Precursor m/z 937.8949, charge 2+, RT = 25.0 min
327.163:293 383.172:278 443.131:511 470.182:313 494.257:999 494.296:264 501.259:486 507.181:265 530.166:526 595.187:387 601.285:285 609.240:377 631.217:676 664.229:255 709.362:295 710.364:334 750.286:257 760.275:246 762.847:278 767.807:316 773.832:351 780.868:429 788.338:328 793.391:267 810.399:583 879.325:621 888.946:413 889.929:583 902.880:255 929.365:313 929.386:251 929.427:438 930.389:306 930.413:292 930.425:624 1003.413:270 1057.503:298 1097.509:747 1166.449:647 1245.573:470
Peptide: AY[+79.9663]QSTFTGETNTPYSK
Certainty: 99%
Other contenders: none found
Modifications: phosphorylation on Y2
Chemical formula: C79H116N19O32P
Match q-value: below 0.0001
From protein: Histone-lysine N-methyltransferase 2D (KMT2D, O14686)
Species: Homo sapiens
Precursor neutral mass: 1873.775 Da
Explained peaks: 443.131 is b3, 494.257 is y4, 530.166 is b4, 631.217 is b5, 709.362 is y6, 760.275 is b6-H2O, 780.868 is y14++, 810.399 is y7, 879.325 is b7, 929.386 is parent-NH3++, 1097.509 is y10, 1166.449 is b10

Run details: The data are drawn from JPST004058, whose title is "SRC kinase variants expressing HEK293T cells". The specimen is from Homo sapiens. Recorded for this sample: strain: HEK293T; material: cell lysate; extract: TiO2 phosphopeptide enrichment. Proteolysis was carried out with trypsin.